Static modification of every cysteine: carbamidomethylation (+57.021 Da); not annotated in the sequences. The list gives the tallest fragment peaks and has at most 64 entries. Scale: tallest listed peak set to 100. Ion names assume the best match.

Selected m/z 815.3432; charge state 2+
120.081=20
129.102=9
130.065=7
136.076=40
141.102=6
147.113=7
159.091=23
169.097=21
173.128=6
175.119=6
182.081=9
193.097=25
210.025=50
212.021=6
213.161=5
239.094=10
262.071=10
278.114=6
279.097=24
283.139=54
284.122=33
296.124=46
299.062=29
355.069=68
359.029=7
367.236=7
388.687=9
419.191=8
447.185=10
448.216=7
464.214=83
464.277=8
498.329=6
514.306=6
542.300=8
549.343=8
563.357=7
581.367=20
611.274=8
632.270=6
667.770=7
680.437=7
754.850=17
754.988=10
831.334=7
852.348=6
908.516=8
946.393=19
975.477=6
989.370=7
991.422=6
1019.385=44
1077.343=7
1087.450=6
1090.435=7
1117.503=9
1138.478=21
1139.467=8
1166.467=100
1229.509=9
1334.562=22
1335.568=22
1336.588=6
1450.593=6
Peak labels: y1 +Y = 182.081; y2 +N = 296.124; y4 +PA = 464.214; y5 +F = 611.274; b3 +GYG = 278.114; b8 = 831.334; b10 +GM = 1019.385; b11 +F = 1166.467; b12++ +P = 632.270; b13 +A = 1334.562; y2-NH3 = 279.097; y4-NH3 = 447.185; y12-NH3 = 1335.568; a2 = 193.097; a11 = 1138.478; internal-PA-CO = 141.102; internal-PA = 169.097; internal-PAN = 283.139; imm F = 120.081; imm Y = 136.076
Peptide candidates:
1) GYGPDGHFGMFPANY 0.99
Modified residues: none | Chemical formula: C76H96N18O21S | Theoretical neutral mass: 1628.6718 Da | Precursor error: +0.0 ppm | Matched intensity: 52% | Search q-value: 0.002 | Protein: Drebrin-like protein (DBNL, Q9UJU6) | Location: 411-425 | Protein's organism: Homo sapiens | Neutral mass: 1628.672 Da | Residues the ladder does not order: G1-G3, P4-F8, G9-M10

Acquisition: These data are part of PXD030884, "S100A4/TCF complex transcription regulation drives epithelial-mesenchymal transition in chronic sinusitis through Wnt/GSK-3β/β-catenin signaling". Sample: Homo sapiens. Experimental condition: material: nasal mucosa tissue; clinical group: chronic rhinosinusitis. Enzyme: trypsin. Instrument and fragmentation method: Q Exactive HF, HCD.